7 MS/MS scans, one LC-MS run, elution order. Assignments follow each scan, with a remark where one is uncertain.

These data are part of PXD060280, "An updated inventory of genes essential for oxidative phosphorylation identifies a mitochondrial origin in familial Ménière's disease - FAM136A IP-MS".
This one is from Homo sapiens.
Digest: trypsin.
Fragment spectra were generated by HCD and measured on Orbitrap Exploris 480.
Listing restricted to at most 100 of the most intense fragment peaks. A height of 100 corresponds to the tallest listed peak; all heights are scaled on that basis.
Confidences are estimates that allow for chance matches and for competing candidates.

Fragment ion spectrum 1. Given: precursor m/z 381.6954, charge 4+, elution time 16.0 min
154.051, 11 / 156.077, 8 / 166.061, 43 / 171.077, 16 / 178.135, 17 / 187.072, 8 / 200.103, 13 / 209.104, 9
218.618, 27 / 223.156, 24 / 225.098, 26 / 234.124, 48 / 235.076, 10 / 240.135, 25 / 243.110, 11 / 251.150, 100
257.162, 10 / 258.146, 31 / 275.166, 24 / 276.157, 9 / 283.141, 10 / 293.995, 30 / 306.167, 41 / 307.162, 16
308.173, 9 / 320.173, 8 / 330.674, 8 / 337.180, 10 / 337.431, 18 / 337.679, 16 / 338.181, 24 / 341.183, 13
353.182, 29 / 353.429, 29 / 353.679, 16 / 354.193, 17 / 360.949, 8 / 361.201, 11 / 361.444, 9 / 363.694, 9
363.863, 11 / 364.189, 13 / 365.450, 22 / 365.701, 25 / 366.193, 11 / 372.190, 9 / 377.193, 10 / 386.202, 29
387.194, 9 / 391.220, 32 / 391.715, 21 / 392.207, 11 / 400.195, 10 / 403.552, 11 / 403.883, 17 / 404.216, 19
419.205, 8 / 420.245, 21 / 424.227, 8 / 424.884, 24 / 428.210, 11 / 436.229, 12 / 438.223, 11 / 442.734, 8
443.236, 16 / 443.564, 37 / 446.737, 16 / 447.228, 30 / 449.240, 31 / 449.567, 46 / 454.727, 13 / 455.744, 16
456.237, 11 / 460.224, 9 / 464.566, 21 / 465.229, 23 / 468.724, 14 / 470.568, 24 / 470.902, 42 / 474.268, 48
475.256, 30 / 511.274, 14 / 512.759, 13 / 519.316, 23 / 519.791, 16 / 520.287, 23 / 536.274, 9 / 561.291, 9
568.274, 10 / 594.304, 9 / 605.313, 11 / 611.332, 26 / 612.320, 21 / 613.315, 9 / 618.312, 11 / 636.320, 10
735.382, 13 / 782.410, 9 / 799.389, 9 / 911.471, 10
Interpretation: LHSM(ox)KEGIHAQQ(deam)K
Probability: 80%
Other possibilities: LHSM(ox)KEGIHAQ(deam)QK, probability 15%
From protein: Alpha-S1-casein (CSN1S1, P02662)
Interpreted peaks (top candidate): 276.157 y2; 404.216 y3; 475.256 y4; 612.320 y5; 782.410 y7; 391.715 y7++; 911.471 y8; 456.237 y8++; 520.287 y9++; 470.902 y12+++; 353.429 y12++++; 251.150 b2; 338.181 b3; 243.110 b4++; 613.315 b5; 307.162 b5++; 799.389 b7; 400.195 b7++; 258.146 y2-H2O; 387.194 y3-NH3; 447.228 y8-H2O++; 511.274 y9-H2O++; 320.173 b3-H2O; 735.382 b7-CH4SO; 223.156 a2; 365.701 precursor-CH4SO++++; 377.193 precursor-H2O++++; 308.173 int GIH; 353.679 y12++++ M+1

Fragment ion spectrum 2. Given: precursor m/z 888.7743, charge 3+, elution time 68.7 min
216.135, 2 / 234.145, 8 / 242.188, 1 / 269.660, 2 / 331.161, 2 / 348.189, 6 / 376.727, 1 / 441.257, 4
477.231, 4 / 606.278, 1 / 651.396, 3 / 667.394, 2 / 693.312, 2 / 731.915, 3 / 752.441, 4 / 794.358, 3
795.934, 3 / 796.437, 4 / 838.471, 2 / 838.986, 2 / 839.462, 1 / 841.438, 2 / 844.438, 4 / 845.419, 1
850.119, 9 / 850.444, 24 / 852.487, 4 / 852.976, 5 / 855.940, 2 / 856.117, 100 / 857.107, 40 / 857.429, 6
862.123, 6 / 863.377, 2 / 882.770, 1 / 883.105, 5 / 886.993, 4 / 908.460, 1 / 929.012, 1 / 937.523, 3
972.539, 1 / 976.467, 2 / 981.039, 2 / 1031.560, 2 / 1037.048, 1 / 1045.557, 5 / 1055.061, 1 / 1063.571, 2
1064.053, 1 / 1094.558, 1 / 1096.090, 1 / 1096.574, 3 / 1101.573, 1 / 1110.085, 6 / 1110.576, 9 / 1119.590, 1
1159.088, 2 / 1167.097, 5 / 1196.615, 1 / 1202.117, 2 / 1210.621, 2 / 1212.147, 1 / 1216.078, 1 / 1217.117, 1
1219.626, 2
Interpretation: RNAVPITPTLNREQLS(ph)TSEENSK
Probability: 99%
Other possibilities: none
Modified residues: phosphorylation on S16
Bond coverage: 14 of 22
From protein: Alpha-S2-casein (CSN1S2, P02663)
Interpreted peaks: 234.145 y2; 348.189 y3; 477.231 y4; 606.278 y5; 693.312 y6; 794.358 y7; 441.257 b4; 269.660 b5++; 651.396 b6; 752.441 b7; 376.727 b7++; 667.394 b12++; 731.915 b13++; 795.934 b14++; 852.487 b15++; 1094.558 b19++; 1216.078 b21++; 216.135 y2-H2O; 331.161 y3-NH3; 863.377 y8-H3PO4; 976.467 y9-H3PO4; 886.993 b16-H3PO4++; 937.523 b17-H3PO4++; 981.039 b18-H3PO4++; 1045.557 b19-H3PO4++; 1110.085 b20-H3PO4++; 1167.097 b21-H3PO4++; 1210.621 b22-H3PO4++; 856.117 precursor-H3PO4+++; 882.770 precursor-H2O+++; 883.105 precursor-NH3+++; 796.437 b14++ M+1

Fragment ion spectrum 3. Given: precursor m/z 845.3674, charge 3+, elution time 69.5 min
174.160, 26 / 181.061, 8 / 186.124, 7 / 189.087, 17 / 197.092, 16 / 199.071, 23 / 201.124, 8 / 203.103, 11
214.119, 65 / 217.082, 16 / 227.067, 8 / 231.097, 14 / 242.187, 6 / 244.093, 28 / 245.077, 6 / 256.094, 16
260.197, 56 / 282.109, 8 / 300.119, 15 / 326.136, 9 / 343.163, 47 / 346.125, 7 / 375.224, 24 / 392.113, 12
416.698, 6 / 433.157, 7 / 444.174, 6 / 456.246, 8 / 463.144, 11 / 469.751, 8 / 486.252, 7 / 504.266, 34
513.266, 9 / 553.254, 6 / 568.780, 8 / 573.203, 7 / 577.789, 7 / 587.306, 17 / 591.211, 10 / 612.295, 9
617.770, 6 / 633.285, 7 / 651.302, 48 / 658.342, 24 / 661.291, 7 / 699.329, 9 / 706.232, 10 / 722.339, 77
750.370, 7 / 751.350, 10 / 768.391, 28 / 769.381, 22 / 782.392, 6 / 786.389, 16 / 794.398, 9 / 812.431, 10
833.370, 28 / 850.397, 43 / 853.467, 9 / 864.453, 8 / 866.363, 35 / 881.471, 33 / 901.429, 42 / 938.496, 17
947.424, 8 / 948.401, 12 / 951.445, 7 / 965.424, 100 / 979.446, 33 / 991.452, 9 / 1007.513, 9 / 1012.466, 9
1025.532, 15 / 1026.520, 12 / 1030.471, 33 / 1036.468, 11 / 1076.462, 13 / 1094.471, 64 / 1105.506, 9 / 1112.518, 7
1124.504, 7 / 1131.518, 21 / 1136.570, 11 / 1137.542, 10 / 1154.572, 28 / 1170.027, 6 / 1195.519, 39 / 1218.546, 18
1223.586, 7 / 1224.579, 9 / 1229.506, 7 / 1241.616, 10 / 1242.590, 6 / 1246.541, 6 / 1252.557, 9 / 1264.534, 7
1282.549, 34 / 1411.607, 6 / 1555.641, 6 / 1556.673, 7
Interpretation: VNELS(ph)KDIGSESTEDQAM(ox)EDIK
Probability: 98%
Other possibilities: none
Modified residues: phosphorylation on S5 and oxidation on M18
Bond coverage: 16 of 21
From protein: Alpha-S1-casein (CSN1S1, P02662)
Interpreted peaks: 260.197 y2; 375.224 y3; 504.266 y4; 651.302 y5; 722.339 y6; 850.397 y7; 965.424 y8; 1094.471 y9; 1195.519 y10; 1282.549 y11; 1555.641 y14; 214.119 b2; 343.163 b3; 456.246 b4; 866.363 b7; 979.446 b8; 1036.468 b9; 1252.557 b11; 242.187 y2-H2O; 486.252 y4-H2O; 587.306 y5-CH4SO; 633.285 y5-H2O; 658.342 y6-CH4SO; 833.370 y7-NH3; 416.698 y7-H2O++; 901.429 y8-CH4SO; 947.424 y8-H2O; 948.401 y8-NH3; 1030.471 y9-CH4SO; 1076.462 y9-H2O; 1131.518 y10-CH4SO; 1218.546 y11-CH4SO; 1264.534 y11-H2O; 197.092 b2-NH3; 326.136 b3-NH3; 768.391 b7-H3PO4; 881.471 b8-H3PO4; 938.496 b9-H3PO4; 469.751 b9-H3PO4++; 1025.532 b10-H3PO4; 1105.506 b10-H2O; 513.266 b10-H3PO4++; 553.254 b10-H2O++; 1154.572 b11-H3PO4; 577.789 b11-H3PO4++; 617.770 b11-H2O++; 1241.616 b12-H3PO4; 661.291 b12-H2O++; 186.124 a2; 189.087 int ST; 199.071 int SE-H2O; 203.103 int TE-CO; 217.082 int SE; 227.067 int ED-H2O; 231.097 int TE; 244.093 int NE; 245.077 int ED; 346.125 int TED; 392.113 int M(ox)ED; 433.157 int STED; 444.174 int EDQA

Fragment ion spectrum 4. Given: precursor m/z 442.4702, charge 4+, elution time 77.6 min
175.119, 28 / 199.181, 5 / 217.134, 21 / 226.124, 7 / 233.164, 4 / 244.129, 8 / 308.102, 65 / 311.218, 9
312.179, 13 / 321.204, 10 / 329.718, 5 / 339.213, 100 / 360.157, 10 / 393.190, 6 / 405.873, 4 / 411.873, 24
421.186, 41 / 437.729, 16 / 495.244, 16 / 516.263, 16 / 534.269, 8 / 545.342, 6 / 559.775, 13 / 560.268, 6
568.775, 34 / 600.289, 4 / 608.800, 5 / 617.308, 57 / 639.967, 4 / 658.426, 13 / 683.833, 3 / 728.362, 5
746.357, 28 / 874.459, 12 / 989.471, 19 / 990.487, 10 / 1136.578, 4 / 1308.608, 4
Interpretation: RC(triox)ILPFDKETGFHR
Probability: 85%
Other possibilities: none
Modified residues: trioxidation on C2
Bond coverage: 12 of 13
From protein: SRA stem-loop-interacting RNA-binding protein, mitochondrial (SLIRP, Q9GZT3)
Interpreted peaks: 175.119 y1; 312.179 y2; 516.263 y4; 617.308 y5; 746.357 y6; 874.459 y7; 437.729 y7++; 989.471 y8; 495.244 y8++; 568.775 y9++; 411.873 y10+++; 308.102 b2; 421.186 b3; 534.269 b4; 1308.608 b11; 728.362 b12++; 600.289 y5-NH3; 559.775 y9-H2O++; 560.268 y9-NH3++; 608.800 y10-NH3++; 393.190 a3; 244.129 int DK; 360.157 int PFD

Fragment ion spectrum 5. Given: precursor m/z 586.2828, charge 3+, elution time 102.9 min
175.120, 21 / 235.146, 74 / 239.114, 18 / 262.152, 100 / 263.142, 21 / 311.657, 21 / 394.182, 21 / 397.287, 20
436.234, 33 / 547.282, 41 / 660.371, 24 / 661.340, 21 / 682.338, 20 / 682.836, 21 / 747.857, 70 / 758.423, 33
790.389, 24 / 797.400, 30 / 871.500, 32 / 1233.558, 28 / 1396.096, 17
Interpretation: YVMGNNPADLLAVDSR with a sodium ion in place of a proton (+21.982 Da); the site is not settled
Probability: 40%
Other possibilities: none
Interpreted peaks: 175.120 y1; 262.152 y2; 547.282 y5; 660.371 y6; 682.338 y13++; 747.857 y14++; 797.400 y15++; 263.142 b2; 394.182 b3; 235.146 a2; 682.836 y13++ M+1

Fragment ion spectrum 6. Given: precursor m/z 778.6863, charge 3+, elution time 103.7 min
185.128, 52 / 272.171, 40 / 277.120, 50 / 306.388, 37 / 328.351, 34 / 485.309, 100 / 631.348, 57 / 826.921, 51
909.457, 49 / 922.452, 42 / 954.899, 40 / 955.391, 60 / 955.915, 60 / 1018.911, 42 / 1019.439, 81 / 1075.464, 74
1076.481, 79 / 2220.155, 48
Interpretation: AILQENGC(cam)LSDSDMFSQAGLR with a sodium ion in place of a proton (+21.982 Da); the site is not settled
Probability: 40%
Other possibilities: none
Interpreted peaks: 631.348 y6; 909.457 y8; 954.899 y17++; 1018.911 y18++; 1075.464 y19++; 185.128 b2

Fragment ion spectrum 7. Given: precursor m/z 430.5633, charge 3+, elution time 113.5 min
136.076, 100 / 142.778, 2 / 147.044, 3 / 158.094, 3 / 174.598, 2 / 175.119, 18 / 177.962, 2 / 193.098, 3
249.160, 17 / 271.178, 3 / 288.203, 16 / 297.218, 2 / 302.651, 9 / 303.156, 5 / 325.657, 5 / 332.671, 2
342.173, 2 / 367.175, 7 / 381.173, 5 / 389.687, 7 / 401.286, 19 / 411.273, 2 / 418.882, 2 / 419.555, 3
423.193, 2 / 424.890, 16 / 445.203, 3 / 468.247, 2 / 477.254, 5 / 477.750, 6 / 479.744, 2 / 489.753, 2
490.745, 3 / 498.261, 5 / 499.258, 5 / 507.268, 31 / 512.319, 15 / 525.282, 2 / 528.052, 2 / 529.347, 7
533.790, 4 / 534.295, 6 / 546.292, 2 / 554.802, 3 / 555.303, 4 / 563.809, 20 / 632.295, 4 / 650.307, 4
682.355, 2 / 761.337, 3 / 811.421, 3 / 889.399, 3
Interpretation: YLGYLEQLLR and a sodium ion in place of a proton (+21.982 Da), position not fixed by the fragments
Probability: 90%
Other possibilities: none
From protein: Alpha-S1-casein (CSN1S1, P02662)
Interpreted peaks: 175.119 y1; 288.203 y2; 401.286 y3; 529.347 y4; 507.268 y8++; 563.809 y9++; 761.337 b6; 889.399 b7; 158.094 y1-NH3; 271.178 y2-NH3; 512.319 y4-NH3; 498.261 y8-H2O++; 554.802 y9-H2O++; 555.303 y9-NH3++; 249.160 a2; 424.890 precursor-NH3+++; 136.076 immonium Y